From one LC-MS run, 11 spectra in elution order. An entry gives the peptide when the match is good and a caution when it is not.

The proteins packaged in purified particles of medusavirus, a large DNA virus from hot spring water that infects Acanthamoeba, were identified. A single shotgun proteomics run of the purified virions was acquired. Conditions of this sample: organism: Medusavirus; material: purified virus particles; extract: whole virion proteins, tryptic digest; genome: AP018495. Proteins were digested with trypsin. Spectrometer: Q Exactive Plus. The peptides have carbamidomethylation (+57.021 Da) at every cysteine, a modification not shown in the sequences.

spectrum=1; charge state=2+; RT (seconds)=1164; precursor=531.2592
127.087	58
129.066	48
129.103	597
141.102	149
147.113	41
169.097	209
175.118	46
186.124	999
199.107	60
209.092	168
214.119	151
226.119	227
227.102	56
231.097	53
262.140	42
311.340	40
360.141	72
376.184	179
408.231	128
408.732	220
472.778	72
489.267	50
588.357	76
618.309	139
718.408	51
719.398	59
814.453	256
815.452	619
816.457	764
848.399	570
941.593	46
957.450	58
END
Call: NVTEEINDK
Posterior probability: 0.95
Elemental formula: C43H72N12O19
Precursor error: +0.2 ppm
Marked peaks: y1 at 147.11, y2 at 262.14, y3 at 376.18, y4 at 489.27, y5 at 618.31, y7 at 848.40, b2 at 214.12, y1-18 at 129.10, a2 at 186.12, TEE internal at 360.14

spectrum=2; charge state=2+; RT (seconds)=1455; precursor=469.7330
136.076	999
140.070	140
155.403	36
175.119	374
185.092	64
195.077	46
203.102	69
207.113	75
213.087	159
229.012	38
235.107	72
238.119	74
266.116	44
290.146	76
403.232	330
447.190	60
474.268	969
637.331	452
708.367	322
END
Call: ETAYALDR
Posterior probability: 0.99
Elemental formula: C40H63N11O15
Precursor error: +1.0 ppm
Marked peaks: y1 at 175.12, y2 at 290.15, y3 at 403.23, y4 at 474.27, y5 at 637.33, y6 at 708.37, b2-18 at 213.09, b4-18 at 447.19, a2 at 203.10, AY-28 internal at 207.11, AY internal at 235.11, Imm-Y at 136.08

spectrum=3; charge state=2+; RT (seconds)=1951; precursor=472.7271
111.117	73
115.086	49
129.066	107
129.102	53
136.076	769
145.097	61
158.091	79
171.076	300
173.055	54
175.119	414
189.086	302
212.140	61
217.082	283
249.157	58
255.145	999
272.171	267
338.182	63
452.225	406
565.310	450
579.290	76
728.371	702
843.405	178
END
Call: TDYINYR
Posterior probability: 0.98
Elemental formula: C42H61N11O14
Precursor error: -0.3 ppm
Marked peaks: y1 at 175.12, y2 at 338.18, y3 at 452.23, y4 at 565.31, y5 at 728.37, y6 at 843.41, b2 at 217.08, y1-17 at 158.09, a2 at 189.09, Imm-Y at 136.08

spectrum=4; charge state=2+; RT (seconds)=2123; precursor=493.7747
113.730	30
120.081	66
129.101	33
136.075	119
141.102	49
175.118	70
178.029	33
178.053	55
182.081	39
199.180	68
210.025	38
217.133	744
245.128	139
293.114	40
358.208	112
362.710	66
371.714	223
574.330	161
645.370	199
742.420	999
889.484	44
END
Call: no peptide assigned

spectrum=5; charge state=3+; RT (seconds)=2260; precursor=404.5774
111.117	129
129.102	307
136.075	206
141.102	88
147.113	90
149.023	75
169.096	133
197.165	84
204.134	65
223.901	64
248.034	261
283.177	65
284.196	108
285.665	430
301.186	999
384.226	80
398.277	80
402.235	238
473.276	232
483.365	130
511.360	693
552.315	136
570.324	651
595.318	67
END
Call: no reliable match

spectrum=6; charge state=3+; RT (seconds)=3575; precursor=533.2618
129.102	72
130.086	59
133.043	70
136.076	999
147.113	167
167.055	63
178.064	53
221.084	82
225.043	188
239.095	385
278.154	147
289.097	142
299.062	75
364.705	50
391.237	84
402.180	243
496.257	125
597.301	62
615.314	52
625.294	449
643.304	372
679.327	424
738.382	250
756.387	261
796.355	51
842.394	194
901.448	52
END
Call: ELRDELYCQLMK
Posterior probability: 0.98
Elemental formula: C68H112N18O22S2
Precursor error: -0.3 ppm
Marked peaks: y1 at 147.11, y2 at 278.15, y3 at 391.24, y5 at 679.33, y6 at 842.39, b5 at 643.30, b6 at 756.39, y1-18 at 129.10, y1-17 at 130.09, b5-18 at 625.29, b6-18 at 738.38, b7-18 at 901.45, CQ internal at 289.10, CQL internal at 402.18, Imm-C(cam) at 133.04, Imm-Y at 136.08

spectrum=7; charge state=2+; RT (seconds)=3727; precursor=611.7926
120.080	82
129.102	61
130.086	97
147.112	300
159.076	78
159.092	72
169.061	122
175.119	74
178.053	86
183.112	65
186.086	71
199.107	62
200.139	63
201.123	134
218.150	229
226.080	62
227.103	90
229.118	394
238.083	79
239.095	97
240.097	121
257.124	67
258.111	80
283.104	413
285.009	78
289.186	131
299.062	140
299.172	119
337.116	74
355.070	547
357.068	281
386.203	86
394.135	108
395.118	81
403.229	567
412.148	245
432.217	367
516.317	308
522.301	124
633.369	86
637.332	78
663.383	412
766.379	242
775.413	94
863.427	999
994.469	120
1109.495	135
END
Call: IDMPEDSFLR
Posterior probability: 0.99
Elemental formula: C53H83N13O18S
Precursor error: +0.6 ppm
Marked peaks: y1 at 175.12, y4 at 522.30, y5 at 637.33, y6 at 766.38, y7 at 863.43, y7^2 at 432.22, y8 at 994.47, y9 at 1109.50, b2 at 229.12, a2 at 201.12, Imm-F at 120.08

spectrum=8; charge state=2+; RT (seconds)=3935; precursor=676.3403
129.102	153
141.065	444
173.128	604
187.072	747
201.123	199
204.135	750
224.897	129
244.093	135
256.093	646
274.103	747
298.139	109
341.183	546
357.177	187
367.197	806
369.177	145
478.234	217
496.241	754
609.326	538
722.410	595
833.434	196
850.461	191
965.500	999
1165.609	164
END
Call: no confident match

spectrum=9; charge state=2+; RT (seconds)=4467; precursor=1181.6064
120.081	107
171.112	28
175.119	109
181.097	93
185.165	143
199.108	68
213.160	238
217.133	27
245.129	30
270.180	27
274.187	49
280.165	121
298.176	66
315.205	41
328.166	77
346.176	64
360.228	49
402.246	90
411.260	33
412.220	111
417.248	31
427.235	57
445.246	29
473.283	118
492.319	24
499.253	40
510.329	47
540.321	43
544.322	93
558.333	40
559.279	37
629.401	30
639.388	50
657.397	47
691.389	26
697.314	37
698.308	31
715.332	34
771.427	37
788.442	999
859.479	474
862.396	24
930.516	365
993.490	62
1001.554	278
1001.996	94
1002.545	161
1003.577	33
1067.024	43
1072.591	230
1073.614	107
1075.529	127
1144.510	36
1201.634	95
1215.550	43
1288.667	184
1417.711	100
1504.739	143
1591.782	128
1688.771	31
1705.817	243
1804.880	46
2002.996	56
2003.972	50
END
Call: none found

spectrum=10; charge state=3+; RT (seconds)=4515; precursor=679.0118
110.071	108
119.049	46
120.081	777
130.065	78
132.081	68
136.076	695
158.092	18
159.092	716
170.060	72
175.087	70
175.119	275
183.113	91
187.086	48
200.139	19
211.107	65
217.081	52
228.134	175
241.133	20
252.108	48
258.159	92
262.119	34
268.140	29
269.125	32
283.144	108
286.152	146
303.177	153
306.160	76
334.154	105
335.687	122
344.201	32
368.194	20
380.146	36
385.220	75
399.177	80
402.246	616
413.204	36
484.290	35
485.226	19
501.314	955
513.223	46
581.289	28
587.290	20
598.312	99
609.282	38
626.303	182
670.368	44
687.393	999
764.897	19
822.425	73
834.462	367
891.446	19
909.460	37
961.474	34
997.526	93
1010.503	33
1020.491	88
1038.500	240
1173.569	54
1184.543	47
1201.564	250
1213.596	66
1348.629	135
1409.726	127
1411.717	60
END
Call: unknown

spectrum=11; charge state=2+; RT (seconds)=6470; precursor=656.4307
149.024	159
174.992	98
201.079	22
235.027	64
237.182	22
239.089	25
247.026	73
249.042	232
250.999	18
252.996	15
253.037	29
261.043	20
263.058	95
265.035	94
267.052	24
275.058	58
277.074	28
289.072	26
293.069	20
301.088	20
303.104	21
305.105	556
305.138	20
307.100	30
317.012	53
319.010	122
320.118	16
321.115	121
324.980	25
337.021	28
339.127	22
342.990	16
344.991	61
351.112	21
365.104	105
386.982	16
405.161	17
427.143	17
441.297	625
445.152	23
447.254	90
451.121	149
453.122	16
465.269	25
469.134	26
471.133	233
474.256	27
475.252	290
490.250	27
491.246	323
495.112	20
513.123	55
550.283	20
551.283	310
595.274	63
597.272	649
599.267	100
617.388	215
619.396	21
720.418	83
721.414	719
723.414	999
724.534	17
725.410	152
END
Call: no peptide assigned